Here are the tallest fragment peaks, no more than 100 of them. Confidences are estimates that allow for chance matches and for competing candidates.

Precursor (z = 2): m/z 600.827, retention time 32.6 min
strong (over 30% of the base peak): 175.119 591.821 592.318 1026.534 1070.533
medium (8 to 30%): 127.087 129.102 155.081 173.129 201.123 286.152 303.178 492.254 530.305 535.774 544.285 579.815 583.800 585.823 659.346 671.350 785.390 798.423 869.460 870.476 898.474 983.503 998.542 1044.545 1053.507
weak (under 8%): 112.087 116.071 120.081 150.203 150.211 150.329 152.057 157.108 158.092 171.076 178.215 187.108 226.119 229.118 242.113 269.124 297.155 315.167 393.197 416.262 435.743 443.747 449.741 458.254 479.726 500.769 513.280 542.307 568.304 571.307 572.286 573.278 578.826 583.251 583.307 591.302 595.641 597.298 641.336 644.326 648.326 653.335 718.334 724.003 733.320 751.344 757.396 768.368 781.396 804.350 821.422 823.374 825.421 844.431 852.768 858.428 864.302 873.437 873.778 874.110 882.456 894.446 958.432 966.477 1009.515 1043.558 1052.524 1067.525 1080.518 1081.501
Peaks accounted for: 175.119 y(1) +R; 303.178 y(2) +Q; 416.262 y(3) +I; 530.305 y(4) +N; 659.346 y(5) +E; 443.747 y(7)++ +AR; 500.769 y(8)++ +N; 544.285 y(9)++ +S; 201.123 b(2) +IS; 315.167 b(3) +N; 542.307 b(5) +AR; 671.350 b(6) +E; 785.390 b(7) +N; 393.197 b(7)++; 898.474 b(8) +I; 449.741 b(8)++; 1026.534 b(9) +Q; 157.108 y(1)-H2O; 158.092 y(1)-NH3; 286.152 y(2)-NH3; 513.280 y(4)-NH3; 641.336 y(5)-H2O; 798.423 y(6)-NH3; 869.460 y(7)-NH3; 983.503 y(8)-NH3; 492.254 y(8)-NH3++; 1070.533 y(9)-NH3; 535.774 y(9)-NH3++; 297.155 b(3)-H2O; 653.335 b(6)-H2O; 768.368 b(7)-NH3; 1009.515 b(9)-NH3; 173.129 a(2); 757.396 a(7); 870.476 a(8); 998.542 a(9); 591.821 p-H2O++; 592.318 p-NH3++; 112.087 imm. R-NH3
Plausible peptides:
1. ISNARENIQR (confidence 0.99)
Theoretical neutral mass: 1199.6371 Da; Backbone bonds with an ion: 8 of 9; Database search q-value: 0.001; Order taken from the database: A4-R5

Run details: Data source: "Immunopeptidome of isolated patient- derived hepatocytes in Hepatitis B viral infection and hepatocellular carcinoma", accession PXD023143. Organism(s): Homo sapiens. Sample details: extract: HLA-I bound peptides (immunoprecipitation). Sample preparation did not include digestion with a protease. Spectra were recorded on Orbitrap Fusion Lumos using HCD fragmentation.